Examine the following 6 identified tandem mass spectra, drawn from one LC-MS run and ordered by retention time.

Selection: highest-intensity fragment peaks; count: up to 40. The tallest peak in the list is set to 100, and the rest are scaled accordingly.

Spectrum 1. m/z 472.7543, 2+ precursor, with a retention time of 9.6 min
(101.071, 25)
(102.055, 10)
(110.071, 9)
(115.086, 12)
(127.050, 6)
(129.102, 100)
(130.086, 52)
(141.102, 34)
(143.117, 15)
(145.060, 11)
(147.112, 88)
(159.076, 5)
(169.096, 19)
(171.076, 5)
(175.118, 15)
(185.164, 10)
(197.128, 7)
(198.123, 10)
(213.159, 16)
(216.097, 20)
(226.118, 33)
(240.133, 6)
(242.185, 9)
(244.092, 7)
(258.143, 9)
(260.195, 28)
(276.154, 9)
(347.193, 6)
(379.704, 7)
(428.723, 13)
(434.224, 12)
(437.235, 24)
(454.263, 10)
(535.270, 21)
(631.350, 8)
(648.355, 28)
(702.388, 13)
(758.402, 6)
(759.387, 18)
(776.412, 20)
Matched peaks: 147.112 is y1; 276.154 is y2; 347.193 is y3; 434.224 is y4; 535.270 is y5; 648.355 is y6; 776.412 is y7; 437.235 is y8^2; 169.096 is b2; 129.102 is y1-H2O; 130.086 is y1-NH3; 258.143 is y2-H2O; 758.402 is y7-H2O; 759.387 is y7-NH3; 379.704 is y7-H2O^2; 428.723 is y8-NH3^2; 141.102 is a2; 159.076 is internal SA; 198.123 is internal PQ-CO; 226.118 is internal PQ; 101.071 is imm. Q; 102.055 is imm. E
Proposed peptide: APQLTSAEK (confidence 99%)
Mass error: -3.6 ppm

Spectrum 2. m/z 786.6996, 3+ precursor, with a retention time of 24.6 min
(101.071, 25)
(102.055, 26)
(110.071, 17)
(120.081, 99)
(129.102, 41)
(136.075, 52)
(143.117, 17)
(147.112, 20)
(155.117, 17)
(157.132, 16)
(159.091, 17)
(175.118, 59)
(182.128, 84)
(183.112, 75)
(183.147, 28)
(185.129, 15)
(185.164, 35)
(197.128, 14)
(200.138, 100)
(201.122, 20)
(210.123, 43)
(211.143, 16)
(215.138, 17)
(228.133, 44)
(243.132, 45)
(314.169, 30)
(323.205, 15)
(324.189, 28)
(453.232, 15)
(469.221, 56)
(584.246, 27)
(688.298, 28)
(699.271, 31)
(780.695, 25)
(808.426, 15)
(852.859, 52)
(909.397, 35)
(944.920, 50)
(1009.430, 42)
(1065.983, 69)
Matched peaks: 175.118 is y1; 469.221 is y3; 584.246 is y4; 699.271 is y5; 688.298 is y10^2; 852.859 is y13^2; 909.397 is y14^2; 944.920 is y15^2; 1065.983 is y17^2; 228.133 is b2; 210.123 is b2-H2O; 323.205 is b3-H2O; 324.189 is b3-NH3; 453.232 is b4-NH3; 101.071 is a1; 200.138 is a2; 780.695 is precursor-H2O^3; 157.132 is internal AI-CO; 185.129 is internal AI; 215.138 is internal LE-CO; 243.132 is internal LE; 314.169 is internal LEA; 102.055 is imm. E; 136.075 is imm. Y
Proposed peptide: QVLEAIAEEYRELDDDYMR (confidence 99%)
Mass error: -3.2 ppm

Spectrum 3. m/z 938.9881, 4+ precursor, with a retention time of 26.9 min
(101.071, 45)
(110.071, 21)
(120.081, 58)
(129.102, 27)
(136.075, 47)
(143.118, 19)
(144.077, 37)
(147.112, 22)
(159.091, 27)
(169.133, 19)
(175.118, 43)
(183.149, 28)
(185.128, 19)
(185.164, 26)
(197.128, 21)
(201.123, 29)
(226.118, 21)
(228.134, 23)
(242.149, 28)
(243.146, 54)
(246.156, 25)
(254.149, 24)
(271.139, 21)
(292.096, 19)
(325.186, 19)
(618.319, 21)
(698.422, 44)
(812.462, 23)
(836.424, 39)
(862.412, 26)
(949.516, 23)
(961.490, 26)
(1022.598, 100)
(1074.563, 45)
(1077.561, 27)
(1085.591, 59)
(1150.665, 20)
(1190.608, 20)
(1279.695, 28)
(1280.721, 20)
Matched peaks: 175.118 is y1; 246.156 is y2; 698.422 is y6; 812.462 is y7; 1022.598 is y9; 1150.665 is y10; 1279.695 is y11; 185.128 is b2; 836.424 is b8; 949.516 is b9; 1077.561 is b10; 325.186 is internal PLN; 101.071 is imm. Q; 110.071 is imm. H; 159.091 is imm. W
Proposed peptide: AIDHSLAQLQVGEEAQGWVQEAIEQPLNPELIAR (confidence 90%)
Mass error: +1.7 ppm

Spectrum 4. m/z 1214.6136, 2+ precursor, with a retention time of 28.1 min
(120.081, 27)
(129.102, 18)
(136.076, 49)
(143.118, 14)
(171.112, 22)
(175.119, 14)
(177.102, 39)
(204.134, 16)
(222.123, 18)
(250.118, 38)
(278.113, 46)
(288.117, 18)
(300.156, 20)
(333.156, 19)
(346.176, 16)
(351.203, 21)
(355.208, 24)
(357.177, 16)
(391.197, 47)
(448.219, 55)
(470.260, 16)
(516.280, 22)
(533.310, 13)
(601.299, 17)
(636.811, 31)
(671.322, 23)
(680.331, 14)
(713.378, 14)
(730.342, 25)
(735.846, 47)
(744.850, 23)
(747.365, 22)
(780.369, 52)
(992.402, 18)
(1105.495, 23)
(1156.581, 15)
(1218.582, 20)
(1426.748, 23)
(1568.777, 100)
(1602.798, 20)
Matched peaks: 204.134 is y2; 351.203 is y3; 1568.777 is y14; 278.113 is b2; 391.197 is b3; 448.219 is b4; 747.365 is b7; 129.102 is y1-H2O; 730.342 is b7-NH3; 250.118 is a2; 143.118 is internal LG-CO; 171.112 is internal LG; 300.156 is internal GIE; 357.177 is internal GIEG; 120.081 is imm. F; 136.076 is imm. Y
Proposed peptide: NYLGIEGIPAFASC(+57.02)TQELLFGK (confidence 90%)
Mass error: -0.7 ppm

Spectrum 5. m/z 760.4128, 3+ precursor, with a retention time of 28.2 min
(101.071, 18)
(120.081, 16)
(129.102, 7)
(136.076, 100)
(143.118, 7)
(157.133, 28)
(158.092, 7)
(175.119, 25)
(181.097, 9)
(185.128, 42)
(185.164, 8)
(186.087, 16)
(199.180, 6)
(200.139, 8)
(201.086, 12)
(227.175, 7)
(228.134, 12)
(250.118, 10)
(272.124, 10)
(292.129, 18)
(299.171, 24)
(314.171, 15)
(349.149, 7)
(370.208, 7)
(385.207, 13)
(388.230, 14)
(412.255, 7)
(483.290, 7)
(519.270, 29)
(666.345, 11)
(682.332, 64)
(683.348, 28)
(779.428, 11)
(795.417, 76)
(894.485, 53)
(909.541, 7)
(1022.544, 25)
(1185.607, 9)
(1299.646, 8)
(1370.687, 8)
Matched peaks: 175.119 is y1; 388.230 is y3; 519.270 is y4; 682.332 is y5; 795.417 is y6; 894.485 is y7; 1022.544 is y8; 1185.607 is y9; 1299.646 is y10; 1370.687 is y11; 185.128 is b2; 314.171 is b3; 385.207 is b4; 909.541 is b9; 158.092 is y1-NH3; 666.345 is b7-NH3; 779.428 is b8-NH3; 157.133 is a2; 186.087 is internal NA; 199.180 is internal LL-CO; 200.139 is internal LN-CO; 201.086 is internal AE; 227.175 is internal LL; 228.134 is internal LN; 272.124 is internal AEA; 292.129 is internal YQ; 299.171 is internal ALN; 349.149 is internal ANY; 370.208 is internal ALNA; 412.255 is internal LNAL; 101.071 is imm. Q; 136.076 is imm. Y
Proposed peptide: LAEALNALLANYQVLYMNVR (confidence 99%)
Mass error: +1.0 ppm

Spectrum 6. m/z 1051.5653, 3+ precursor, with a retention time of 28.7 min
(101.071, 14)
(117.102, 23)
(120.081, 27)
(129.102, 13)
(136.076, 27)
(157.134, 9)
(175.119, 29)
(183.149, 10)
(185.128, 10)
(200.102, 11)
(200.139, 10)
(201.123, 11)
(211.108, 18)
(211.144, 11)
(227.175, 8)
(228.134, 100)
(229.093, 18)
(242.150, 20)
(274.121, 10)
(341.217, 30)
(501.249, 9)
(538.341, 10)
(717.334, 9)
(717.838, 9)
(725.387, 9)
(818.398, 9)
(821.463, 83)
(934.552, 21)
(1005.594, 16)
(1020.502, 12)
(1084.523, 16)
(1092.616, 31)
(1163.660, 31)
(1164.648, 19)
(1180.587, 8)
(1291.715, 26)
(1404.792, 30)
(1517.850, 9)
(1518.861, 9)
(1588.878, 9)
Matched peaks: 175.119 is y1; 538.341 is y4; 821.463 is y7; 934.552 is y8; 1005.594 is y9; 1092.616 is y10; 1163.660 is y11; 1291.715 is y12; 1404.792 is y13; 228.134 is b2; 341.217 is b3; 501.249 is b4; 211.108 is b2-NH3; 200.139 is a2; 157.134 is internal AL-CO; 183.149 is internal LP-CO; 185.128 is internal AL; 200.102 is internal QA; 211.144 is internal LP; 227.175 is internal IL; 242.150 is internal QL; 274.121 is internal LC(+57.02); 101.071 is imm. Q; 136.076 is imm. Y
Proposed peptide: VQLC(+57.02)YTSEVVNSALAILQASALPGELHLR (confidence 90%)
Mass error: +1.3 ppm

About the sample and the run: The sample was digested using trypsin. The instrument was Q Exactive HF, and the fragmentation method was HCD.